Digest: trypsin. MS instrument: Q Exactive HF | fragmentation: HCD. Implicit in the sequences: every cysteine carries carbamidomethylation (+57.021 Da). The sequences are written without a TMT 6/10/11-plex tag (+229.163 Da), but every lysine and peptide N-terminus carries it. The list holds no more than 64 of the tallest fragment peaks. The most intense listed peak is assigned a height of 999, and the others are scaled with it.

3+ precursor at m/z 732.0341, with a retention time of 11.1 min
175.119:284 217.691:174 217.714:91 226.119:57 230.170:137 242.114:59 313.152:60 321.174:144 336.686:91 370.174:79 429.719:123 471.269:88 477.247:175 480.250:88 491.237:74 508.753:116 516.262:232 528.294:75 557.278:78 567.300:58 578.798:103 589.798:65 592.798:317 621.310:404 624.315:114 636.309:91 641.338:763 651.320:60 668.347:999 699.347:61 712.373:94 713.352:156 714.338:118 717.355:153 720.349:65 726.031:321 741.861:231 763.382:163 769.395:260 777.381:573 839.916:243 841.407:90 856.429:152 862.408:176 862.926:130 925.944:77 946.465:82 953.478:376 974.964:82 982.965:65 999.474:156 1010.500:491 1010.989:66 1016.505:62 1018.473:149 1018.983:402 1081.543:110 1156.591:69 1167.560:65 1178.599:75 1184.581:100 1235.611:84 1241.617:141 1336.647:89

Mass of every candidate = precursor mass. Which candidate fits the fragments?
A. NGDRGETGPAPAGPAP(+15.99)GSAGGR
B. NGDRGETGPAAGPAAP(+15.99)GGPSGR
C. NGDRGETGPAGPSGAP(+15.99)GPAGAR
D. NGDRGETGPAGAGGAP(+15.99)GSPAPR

C, which is NGDRGETGPAGPSGAP(+15.99)GPAGAR.

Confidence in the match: 90%
Matched peaks:
m/z 175.119: y1
m/z 226.119: int. GPA
m/z 230.170: intact tag
m/z 242.114: int. GPS
m/z 313.152: int. AGPS
m/z 321.174: y7 2+
m/z 336.686: b4 2+
m/z 429.719: b6 2+
m/z 471.269: y5
m/z 477.247: y11 2+
m/z 480.250: b7 2+
m/z 508.753: b8 2+
m/z 516.262: b3
m/z 528.294: y6
m/z 557.278: b9 2+
m/z 589.798: y14 2+
m/z 592.798: b10 2+
m/z 621.310: b11 2+
m/z 624.315: y7-NH3
m/z 641.338: y7
m/z 712.373: y8
m/z 713.352: b13 2+
m/z 726.031: p-H2O 3+
m/z 741.861: b14 2+
m/z 769.395: y9
m/z 777.381: b15 2+
m/z 839.916: y19 2+
m/z 841.407: b6-NH3
m/z 856.429: y10
m/z 862.408: b17 2+
m/z 925.944: y21 2+
m/z 946.465: b19 2+
m/z 953.478: y11
m/z 974.964: b20 2+
m/z 999.474: b8-NH3
m/z 1010.500: y12
m/z 1016.505: b8
m/z 1081.543: y13
m/z 1156.591: a10
m/z 1167.560: b10-NH3
m/z 1178.599: y14
m/z 1184.581: b10
m/z 1235.611: y15
m/z 1241.617: b11
m/z 1336.647: y16